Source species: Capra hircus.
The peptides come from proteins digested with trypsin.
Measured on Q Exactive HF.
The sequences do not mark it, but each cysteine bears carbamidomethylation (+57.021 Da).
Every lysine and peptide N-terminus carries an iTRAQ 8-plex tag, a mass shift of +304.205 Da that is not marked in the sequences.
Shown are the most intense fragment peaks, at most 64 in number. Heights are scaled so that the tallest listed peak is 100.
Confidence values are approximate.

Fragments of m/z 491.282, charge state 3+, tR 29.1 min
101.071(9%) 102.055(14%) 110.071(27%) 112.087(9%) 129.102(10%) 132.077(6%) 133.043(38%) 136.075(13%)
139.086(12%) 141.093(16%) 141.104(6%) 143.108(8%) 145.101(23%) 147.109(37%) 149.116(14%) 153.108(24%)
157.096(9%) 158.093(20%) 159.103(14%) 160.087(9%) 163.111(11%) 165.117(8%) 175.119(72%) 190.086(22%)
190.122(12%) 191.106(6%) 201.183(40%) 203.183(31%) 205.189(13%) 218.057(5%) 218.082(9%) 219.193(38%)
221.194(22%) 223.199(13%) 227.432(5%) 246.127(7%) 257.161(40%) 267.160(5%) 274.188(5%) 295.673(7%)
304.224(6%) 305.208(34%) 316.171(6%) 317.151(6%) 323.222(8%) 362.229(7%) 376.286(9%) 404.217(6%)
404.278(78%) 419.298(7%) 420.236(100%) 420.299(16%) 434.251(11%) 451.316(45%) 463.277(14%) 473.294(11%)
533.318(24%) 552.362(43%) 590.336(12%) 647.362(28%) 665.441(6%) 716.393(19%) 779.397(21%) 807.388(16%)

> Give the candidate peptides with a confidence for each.
VEGGCITK, probability 0.99

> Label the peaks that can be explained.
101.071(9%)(none) 102.055(14%)(E immonium) 110.071(27%)(none) 112.087(9%)(none) 129.102(10%)(none) 132.077(6%)(none) 133.043(38%)(C(cam) immonium) 136.075(13%)(none)
139.086(12%)(none) 141.093(16%)(none) 141.104(6%)(none) 143.108(8%)(none) 145.101(23%)(none) 147.109(37%)(none) 149.116(14%)(none) 153.108(24%)(none)
157.096(9%)(none) 158.093(20%)(none) 159.103(14%)(none) 160.087(9%)(none) 163.111(11%)(none) 165.117(8%)(none) 175.119(72%)(none) 190.086(22%)(none)
190.122(12%)(none) 191.106(6%)(none) 201.183(40%)(none) 203.183(31%)(none) 205.189(13%)(none) 218.057(5%)(none) 218.082(9%)(none) 219.193(38%)(none)
221.194(22%)(none) 223.199(13%)(none) 227.432(5%)(none) 246.127(7%)(none) 257.161(40%)(none) 267.160(5%)(none) 274.188(5%)(none) 295.673(7%)(none)
304.224(6%)(none) 305.208(34%)(whole tag) 316.171(6%)(none) 317.151(6%)(none) 323.222(8%)(none) 362.229(7%)(none) 376.286(9%)(a1) 404.217(6%)(none)
404.278(78%)(b1) 419.298(7%)(none) 420.236(100%)(none) 420.299(16%)(none) 434.251(11%)(none) 451.316(45%)(y1) 463.277(14%)(none) 473.294(11%)(none)
533.318(24%)(b2) 552.362(43%)(y2) 590.336(12%)(b3) 647.362(28%)(b4) 665.441(6%)(y3) 716.393(19%)(none) 779.397(21%)(a5) 807.388(16%)(b5)

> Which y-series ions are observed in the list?
y1, y2 and y3.

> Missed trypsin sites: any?
Zero.